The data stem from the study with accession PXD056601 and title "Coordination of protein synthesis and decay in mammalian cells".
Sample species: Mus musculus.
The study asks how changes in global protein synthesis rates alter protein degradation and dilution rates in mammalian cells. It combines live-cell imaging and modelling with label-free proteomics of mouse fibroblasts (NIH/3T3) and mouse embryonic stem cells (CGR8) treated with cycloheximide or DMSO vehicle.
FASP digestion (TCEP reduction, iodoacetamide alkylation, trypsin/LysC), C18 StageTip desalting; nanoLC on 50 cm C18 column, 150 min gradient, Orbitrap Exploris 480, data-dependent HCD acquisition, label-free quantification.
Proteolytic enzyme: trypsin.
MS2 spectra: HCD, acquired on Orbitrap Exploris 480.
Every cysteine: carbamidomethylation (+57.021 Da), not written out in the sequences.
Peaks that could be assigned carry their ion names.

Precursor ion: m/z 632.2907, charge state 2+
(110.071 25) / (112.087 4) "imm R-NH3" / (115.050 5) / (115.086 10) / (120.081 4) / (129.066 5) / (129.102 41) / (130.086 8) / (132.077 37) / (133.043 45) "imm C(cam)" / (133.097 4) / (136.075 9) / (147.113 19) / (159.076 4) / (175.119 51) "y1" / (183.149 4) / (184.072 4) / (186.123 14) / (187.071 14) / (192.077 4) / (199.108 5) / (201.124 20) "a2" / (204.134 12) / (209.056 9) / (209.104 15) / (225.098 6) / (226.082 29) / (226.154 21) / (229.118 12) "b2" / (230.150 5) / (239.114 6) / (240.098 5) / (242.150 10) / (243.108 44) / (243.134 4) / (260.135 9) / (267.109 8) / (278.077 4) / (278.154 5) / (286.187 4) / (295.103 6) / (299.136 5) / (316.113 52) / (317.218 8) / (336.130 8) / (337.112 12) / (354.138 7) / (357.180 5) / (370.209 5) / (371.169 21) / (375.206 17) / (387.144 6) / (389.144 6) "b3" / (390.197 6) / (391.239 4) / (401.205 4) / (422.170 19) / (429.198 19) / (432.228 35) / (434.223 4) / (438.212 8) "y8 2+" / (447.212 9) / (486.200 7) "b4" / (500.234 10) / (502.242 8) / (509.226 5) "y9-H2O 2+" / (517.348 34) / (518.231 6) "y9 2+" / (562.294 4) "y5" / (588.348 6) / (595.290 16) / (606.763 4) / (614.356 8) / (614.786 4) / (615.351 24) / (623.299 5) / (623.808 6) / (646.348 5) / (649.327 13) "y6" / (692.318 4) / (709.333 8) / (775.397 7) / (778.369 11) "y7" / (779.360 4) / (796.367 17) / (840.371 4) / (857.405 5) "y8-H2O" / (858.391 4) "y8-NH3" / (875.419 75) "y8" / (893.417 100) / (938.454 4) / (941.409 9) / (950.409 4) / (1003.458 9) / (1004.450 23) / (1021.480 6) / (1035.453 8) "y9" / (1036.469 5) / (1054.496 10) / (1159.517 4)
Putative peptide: DLCPESQTGTR
Reliability: very likely
Mods: only the fixed ones; Monoisotopic mass: 1262.5561 Da; Share of listed intensity explained: 22%; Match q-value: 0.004; Source protein: Protein prune homolog 2 (Prune2, Q52KR3); Location: 2235-2245; Protein's organism: Mus musculus; Order not fixed by the main ion series: D1-L2, Q7-T10